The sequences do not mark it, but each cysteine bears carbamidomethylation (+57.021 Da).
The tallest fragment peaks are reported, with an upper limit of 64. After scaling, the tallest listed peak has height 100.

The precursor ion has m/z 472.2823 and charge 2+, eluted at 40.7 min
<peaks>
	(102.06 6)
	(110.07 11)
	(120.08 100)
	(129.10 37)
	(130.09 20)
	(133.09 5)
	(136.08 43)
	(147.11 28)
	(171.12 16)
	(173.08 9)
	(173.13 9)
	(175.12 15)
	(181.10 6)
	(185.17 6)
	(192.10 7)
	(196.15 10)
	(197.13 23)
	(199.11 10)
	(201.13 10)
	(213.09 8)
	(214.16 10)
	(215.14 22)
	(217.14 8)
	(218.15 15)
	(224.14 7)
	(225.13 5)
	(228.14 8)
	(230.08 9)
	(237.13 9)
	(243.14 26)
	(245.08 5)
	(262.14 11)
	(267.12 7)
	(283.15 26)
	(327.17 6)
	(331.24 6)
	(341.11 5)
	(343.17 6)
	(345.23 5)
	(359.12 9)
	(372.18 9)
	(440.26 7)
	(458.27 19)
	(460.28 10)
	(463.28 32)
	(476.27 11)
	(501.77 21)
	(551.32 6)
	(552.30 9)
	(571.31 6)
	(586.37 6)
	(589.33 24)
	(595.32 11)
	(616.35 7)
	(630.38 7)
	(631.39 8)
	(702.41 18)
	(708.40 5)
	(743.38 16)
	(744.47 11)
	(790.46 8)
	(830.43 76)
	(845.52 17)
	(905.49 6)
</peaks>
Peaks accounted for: y1 +K 147.11 | y2 +A 218.15 | y3 +I 331.24 | y4 +E 460.28 | y5 +E 589.33 | y6 +I 702.41 | y1-H2O 129.10 | y1-NH3 130.09 | y2-NH3 201.13 | y5-H2O 571.31 | b2-H2O 224.14 | b2-NH3 225.13 | b5-H2O 595.32 | b6-H2O 708.40 | a2 214.16 | precursor-H2O^2 463.28 | internal-IEE 372.18 | immonium E 102.06
Putative IDs:
1) QLIEEIAK (confidence 99%)
Calculated mass: 942.5386 Da
Precursor mass error: +12.1 ppm
Explained intensity: 28%
Bonds covered: 6 of 7
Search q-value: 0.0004
Protein match: Multidrug ABC transporter ATP-binding protein (CKN69_07215, A0A7Z8D0L5)
Protein's organism: Carnobacterium divergens

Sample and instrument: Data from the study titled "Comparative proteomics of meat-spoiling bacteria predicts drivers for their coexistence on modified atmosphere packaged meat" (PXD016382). Sample details: material: bacterial cells; medium: meat simulation medium; time: exponential growth phase. The sample was digested using trypsin. Instrument = Q Exactive HF-X; fragmentation = HCD.